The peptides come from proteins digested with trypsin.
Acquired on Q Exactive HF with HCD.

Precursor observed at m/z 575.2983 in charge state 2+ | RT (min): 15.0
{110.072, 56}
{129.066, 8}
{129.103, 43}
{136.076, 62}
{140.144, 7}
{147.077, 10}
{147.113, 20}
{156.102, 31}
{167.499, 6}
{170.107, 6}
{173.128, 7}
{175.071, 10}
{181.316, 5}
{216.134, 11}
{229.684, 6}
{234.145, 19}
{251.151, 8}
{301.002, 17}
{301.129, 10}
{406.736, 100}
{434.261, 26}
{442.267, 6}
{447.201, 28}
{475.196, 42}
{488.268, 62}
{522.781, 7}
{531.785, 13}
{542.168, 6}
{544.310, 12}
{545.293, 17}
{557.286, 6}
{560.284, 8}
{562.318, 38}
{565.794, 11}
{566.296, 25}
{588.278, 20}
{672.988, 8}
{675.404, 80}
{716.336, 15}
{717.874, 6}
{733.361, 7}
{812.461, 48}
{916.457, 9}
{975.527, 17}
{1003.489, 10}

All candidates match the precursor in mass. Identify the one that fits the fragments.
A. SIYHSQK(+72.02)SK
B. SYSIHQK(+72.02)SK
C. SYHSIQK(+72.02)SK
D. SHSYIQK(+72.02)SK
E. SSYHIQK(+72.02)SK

The answer is E. For the b and y ions, the match counts are 9 for A, 11 for B, 11 for C, 11 for D and 16 for E.

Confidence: probable
Interpreted peaks:
110.072 → Imm-H
129.103 → y1-18
136.076 → Imm-Y
147.077 → a2
147.113 → y1
175.071 → b2
216.134 → y2-18
234.145 → y2
251.151 → int. HI
301.129 → int. YH
406.736 → y6^2
434.261 → y3
442.267 → int. IQK(+72.02)
447.201 → a4
475.196 → b4
488.268 → y7^2
522.781 → y8-18^2
531.785 → y8^2
544.310 → y4-18
545.293 → y4-17
560.284 → a5
562.318 → y4
566.296 → precursor-18^2
588.278 → b5
675.404 → y5
716.336 → b6
812.461 → y6
916.457 → b7
975.527 → y7
1003.489 → b8